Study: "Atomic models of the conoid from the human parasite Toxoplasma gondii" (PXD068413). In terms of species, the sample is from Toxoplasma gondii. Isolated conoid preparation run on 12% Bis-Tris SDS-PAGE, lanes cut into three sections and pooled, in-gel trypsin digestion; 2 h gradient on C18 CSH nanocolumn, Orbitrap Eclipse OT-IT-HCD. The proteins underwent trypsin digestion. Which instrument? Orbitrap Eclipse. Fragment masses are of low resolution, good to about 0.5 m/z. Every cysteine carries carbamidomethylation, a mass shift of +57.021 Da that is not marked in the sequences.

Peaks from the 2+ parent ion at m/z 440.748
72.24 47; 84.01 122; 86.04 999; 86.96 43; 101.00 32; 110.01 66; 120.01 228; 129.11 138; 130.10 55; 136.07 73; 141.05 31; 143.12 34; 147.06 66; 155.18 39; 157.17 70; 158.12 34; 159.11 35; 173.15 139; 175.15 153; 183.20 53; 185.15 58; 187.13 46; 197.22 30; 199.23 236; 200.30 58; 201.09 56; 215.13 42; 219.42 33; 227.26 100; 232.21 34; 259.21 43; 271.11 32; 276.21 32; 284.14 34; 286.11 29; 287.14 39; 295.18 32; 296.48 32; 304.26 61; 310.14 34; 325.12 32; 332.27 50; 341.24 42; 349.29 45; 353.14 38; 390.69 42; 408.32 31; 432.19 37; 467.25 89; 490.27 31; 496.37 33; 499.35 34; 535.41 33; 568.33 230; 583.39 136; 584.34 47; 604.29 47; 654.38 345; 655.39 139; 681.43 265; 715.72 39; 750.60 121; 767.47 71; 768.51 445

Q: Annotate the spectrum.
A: 175.15 y1, 349.29 y3, 496.37 y4, 583.39 y5, 654.38 y6, 767.47 y7, 227.26 b2, 157.17 y1-18, 332.27 y3-17, 199.23 a2, 120.01 imm(F), 584.34 y5 13C, 655.39 y6 13C

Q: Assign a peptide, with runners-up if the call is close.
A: LLASFSSR 0.99

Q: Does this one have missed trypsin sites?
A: Zero missed sites.

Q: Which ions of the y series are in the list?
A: y1, y3, y4, y5, y6 and y7.

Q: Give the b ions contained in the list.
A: b2.